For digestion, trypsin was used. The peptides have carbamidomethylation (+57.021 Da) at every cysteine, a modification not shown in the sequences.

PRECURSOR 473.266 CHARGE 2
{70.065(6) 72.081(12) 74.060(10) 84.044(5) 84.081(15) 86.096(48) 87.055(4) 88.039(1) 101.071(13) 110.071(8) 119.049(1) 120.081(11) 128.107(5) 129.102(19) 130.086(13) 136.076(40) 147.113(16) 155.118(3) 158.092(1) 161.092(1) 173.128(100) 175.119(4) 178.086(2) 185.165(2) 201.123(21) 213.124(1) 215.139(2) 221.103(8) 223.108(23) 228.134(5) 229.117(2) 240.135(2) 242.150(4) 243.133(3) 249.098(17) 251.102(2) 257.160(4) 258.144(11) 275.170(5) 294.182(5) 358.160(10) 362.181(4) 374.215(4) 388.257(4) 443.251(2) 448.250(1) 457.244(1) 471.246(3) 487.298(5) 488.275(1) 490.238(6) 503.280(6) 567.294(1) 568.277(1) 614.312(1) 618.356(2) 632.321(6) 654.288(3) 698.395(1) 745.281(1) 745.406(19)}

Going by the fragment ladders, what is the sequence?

The precursor at m/z 473.266 with charge 2+ has a neutral mass of 944.517 Da.

Here is the y series, read from the C-terminus and starting from water plus a proton (19.018):
y1 147.113: +128.095 = K
y2 275.170: +128.057 = Q
y3 388.257: +113.087 = L/I
y4 503.280: +115.023 = D
y5 632.321: +129.041 = E
y6 745.406: +113.085 = L/I
Step from the last y ion to MH+: 200.12 = maybe L/I + S, or T + V; order not shown

We read the b series from the N-terminus, starting from a proton (1.007):
b2 201.123: +200.116 = maybe L/I + S, or T + V; order not shown
b4 443.251: +242.128 = maybe E + L/I, or K + N; order not shown

The steps fix [gap 200.116]LEDLQK, where a mass stands for residues that they leave open. Read L as L or I.

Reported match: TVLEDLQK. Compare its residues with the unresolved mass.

The gap of 200.116 is TV, calculated 200.116.
Peptide mass: 944.518 Da (calculated).

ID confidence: confident, 99%
Assigned peaks:
mz,ion
72.081,imm(V)
74.060,a1
84.044,imm(E-H2O)
84.081,imm(K-NH3)
86.096,imm(L/I)
88.039,imm(D)
101.071,imm(Q)
129.102,y1-H2O
130.086,y1-NH3
147.113,y1
173.128,a2
201.123,b2
215.139,LE-CO internal
229.117,DL internal
242.150,LQ internal
243.133,LE internal
257.160,y2-H2O
258.144,y2-NH3
275.170,y2
358.160,LED internal
388.257,y3
443.251,b4
471.246,LEDL internal
503.280,y4
614.312,y5-H2O
632.321,y5
745.406,y6